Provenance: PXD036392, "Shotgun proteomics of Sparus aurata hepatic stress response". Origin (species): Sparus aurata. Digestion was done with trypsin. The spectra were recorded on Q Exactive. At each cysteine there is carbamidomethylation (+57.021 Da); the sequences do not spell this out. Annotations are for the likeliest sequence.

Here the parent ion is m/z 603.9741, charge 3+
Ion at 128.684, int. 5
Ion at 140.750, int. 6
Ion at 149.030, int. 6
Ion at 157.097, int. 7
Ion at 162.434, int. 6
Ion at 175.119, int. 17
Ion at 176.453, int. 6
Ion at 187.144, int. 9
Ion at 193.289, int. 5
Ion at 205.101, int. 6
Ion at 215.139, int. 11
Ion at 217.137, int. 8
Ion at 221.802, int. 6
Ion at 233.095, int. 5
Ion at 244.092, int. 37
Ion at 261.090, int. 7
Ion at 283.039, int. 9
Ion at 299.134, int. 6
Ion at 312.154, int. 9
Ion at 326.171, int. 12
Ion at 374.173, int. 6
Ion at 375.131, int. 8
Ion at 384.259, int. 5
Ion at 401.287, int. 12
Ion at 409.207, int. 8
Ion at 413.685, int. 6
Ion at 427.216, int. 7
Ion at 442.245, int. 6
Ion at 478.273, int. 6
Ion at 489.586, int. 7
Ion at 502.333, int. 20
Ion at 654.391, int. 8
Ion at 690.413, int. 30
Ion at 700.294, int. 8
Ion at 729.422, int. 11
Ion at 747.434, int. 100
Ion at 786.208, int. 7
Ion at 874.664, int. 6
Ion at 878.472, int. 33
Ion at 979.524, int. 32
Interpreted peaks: 175.119 = y1, 401.287 = y3, 502.333 = y4, 690.413 = y6, 747.434 = y7, 878.472 = y8, 979.524 = y9, 244.092 = b3, 375.131 = b4, 384.259 = y3-NH3, 729.422 = y7-H2O, 700.294 = b7-H2O, 187.144 = int(TL-CO), 205.101 = int(TM-CO), 215.139 = int(TL), 233.095 = int(TM), 261.090 = int(EM), 374.173 = int(EMI)
Suggested sequence: GGEMIETLTMGSTTLIR
ID confidence: 99%
Mods: none
Calculated mass: 1808.9012 Da
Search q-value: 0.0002
Species: Sparus aurata
Measured neutral mass: 1808.900 Da